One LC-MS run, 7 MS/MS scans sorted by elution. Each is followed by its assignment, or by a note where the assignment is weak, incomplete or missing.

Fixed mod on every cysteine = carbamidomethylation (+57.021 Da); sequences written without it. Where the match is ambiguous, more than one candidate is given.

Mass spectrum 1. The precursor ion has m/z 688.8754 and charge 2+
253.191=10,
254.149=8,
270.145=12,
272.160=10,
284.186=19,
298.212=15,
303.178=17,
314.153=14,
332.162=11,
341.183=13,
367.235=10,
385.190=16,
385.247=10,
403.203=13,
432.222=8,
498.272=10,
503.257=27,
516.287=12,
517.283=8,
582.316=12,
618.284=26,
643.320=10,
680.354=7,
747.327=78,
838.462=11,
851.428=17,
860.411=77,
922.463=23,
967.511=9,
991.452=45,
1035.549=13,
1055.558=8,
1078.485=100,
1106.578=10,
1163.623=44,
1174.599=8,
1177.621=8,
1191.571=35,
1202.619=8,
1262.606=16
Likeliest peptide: GRPVEFGQALFR [85%] / anything else [15%]
Monoisotopic mass: 1375.7361 Da | Explained intensity: 12% | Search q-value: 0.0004 | Observed mass: 1375.736 Da | Termini: one end was not made by the enzyme
Identified fragments: 582.316 = y10++, 680.354 = prec-NH3++, 838.462 = y7+, 967.511 = y8+, 1055.558 = b10+, 1163.623 = y10+, 1202.619 = b11+

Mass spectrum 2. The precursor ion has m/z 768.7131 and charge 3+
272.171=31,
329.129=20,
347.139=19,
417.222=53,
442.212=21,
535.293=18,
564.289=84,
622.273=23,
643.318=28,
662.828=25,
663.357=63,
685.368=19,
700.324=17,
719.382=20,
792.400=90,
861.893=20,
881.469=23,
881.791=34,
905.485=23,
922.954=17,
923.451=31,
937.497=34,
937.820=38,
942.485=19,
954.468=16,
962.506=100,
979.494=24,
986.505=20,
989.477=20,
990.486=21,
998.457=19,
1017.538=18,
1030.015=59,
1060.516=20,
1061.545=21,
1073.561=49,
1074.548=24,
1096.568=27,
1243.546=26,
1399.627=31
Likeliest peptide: NMTLSASHASQDVGIEVFGQGR [90%]
Monoisotopic mass: 2303.0964 Da | Explained intensity: 55% | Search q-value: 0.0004 | From protein: Lipoprotein (MXAN_2277, Q1DA25) | Observed mass: 2303.117 Da
Identified fragments: 329.129 = b3-H2O+, 347.139 = b3+, 417.222 = y4+, 442.212 = b4-H2O+, 564.289 = y5+, 622.273 = b12++, 663.357 = y6+, 700.324 = b14++, 792.400 = y7+, 905.485 = y8+, 922.954 = y18++, 923.451 = y18++ isotope, 962.506 = y9+, 979.494 = y19++, 1030.015 = y20++, 1243.546 = b12+, 1399.627 = b14+

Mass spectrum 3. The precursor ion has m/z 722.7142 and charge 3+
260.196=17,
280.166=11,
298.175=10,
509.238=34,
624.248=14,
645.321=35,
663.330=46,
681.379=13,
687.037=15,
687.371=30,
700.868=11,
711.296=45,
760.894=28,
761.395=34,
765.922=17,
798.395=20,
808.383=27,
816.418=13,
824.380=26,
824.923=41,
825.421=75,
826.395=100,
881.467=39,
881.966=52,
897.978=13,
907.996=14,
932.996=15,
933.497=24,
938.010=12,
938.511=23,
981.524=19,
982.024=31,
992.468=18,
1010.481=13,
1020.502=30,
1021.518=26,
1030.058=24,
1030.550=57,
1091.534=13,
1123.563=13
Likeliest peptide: DAYGNLLQDGDSVTVIKDLK at M+2 [60%] / anything else [40%]
Observed mass: 2165.121 Da (M+2 peak)
Identified fragments: 260.196 = y2+, 700.868 = y13-NH3++, 765.922 = y14++, 907.996 = y17++

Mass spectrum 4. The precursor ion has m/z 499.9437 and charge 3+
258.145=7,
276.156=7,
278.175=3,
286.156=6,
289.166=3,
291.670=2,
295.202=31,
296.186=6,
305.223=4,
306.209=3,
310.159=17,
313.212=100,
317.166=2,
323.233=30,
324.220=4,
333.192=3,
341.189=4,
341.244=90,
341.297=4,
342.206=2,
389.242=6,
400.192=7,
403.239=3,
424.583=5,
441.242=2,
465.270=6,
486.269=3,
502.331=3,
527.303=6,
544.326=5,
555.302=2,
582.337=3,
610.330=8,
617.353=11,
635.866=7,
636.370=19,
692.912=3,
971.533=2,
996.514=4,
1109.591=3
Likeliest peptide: KMGPLK(bio)DLLEK [90%]
Monoisotopic mass: 1496.8095 Da | Explained intensity: 15% | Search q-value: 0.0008 | From protein: Signal recognition particle protein (ffh, A0AAE6G2Y4) | Observed mass: 1496.809 Da
Identified fragments: 258.145 = y2-H2O+, 276.156 = y2+, 289.166 = a3+, 317.166 = b3+, 389.242 = y3+, 441.242 = b6++, 486.269 = y6++, 502.331 = y4+, 527.303 = b5+, 555.302 = b8++, 582.337 = y8-H2O++, 617.353 = y5+, 971.533 = y6+, 996.514 = b7+, 1109.591 = b8+

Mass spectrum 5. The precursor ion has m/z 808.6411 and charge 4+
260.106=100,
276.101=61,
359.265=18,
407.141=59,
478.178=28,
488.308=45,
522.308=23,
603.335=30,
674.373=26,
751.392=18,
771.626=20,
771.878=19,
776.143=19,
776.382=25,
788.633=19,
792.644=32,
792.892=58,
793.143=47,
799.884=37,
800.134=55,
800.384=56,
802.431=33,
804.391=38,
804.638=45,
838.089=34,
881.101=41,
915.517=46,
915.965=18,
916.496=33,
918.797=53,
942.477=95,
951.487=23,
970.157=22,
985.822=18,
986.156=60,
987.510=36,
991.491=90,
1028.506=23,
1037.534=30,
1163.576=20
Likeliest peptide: M(ox)QMALESVDHTAASIEEEAEKIQAN(deam)ELVK [55%] / MQM(ox)ALESVDHTAASIEEEAEKIQAN(deam)ELVK [45%]
These differ only in where the modification sits.
Observed mass: 3230.535 Da
Identified fragments (first sequence): 260.106 = int QM, 276.101 = b2+, 359.265 = y3+, 407.141 = b3+, 478.178 = b4+, 488.308 = y4+, 522.308 = y9++, 603.335 = y5+, 674.373 = y6+, 751.392 = y13++, 771.878 = y28++++, 792.644 = prec-CH4SO++++, 792.892 = prec-CH4SO++++ isotope, 793.143 = prec-CH4SO++++ 2nd isotope, 802.431 = y7+, 804.391 = prec-NH3++++, 804.638 = prec-NH3++++ isotope, 838.089 = y23+++, 881.101 = y24+++, 915.517 = y8+, 915.965 = y16++, 918.797 = y25+++, 942.477 = y26+++, 951.487 = y17++, 986.156 = y27+++, 1037.534 = y19++, 1163.576 = y21++

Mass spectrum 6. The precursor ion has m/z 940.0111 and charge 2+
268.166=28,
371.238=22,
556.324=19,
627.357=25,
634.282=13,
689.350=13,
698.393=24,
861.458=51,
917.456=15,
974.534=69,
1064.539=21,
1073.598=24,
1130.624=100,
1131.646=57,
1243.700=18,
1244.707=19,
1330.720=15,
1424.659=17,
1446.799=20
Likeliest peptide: ATLFDSLGVLYAAGQPVR at M+1 [99%]
Monoisotopic mass: 1877.0047 Da | Explained intensity: 73% | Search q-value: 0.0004 | From protein: Polyketide synthase type I (MXAN_4530, Q1D3S5) | Observed mass: 1878.008 Da (M+1 peak)
Identified fragments: 268.166 = b3-H2O+, 371.238 = y3+, 556.324 = y5+, 627.357 = y6+, 698.393 = y7+, 861.458 = y8+, 974.534 = y9+, 1073.598 = y10+, 1130.624 = y11+, 1243.700 = y12+, 1244.707 = y12+ isotope, 1330.720 = y13+

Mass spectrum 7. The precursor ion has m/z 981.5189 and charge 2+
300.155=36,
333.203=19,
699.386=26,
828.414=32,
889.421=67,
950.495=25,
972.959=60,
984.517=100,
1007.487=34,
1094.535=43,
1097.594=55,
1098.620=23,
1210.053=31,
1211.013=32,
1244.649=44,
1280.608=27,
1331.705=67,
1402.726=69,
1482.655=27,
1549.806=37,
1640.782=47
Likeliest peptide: IADLFASFLGVEDRPIQA [99%]
Monoisotopic mass: 1961.0258 Da | Explained intensity: 52% | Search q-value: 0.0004 | Observed mass: 1961.023 Da | Termini: one end was not made by the enzyme
Identified fragments: 300.155 = b3+, 699.386 = y6+, 828.414 = y7+, 984.517 = y9+, 1097.594 = y10+, 1244.649 = y11+, 1331.705 = y12+, 1402.726 = y13+, 1549.806 = y14+

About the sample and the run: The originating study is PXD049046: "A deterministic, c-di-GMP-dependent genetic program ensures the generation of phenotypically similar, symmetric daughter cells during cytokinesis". Species: Myxococcus xanthus. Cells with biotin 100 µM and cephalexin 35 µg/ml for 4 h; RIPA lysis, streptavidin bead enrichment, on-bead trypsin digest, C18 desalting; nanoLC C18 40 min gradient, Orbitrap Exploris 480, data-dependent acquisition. Sample details: material: cells; treatment: biotin 100 µM and cephalexin 35 µg/ml; time: 4 h; medium: 1% CTT liquid medium; extract: streptavidin enrichment of biotinylated proteins, on-bead tryptic digest. Protease: trypsin. Measured on Orbitrap Exploris 480 (HCD).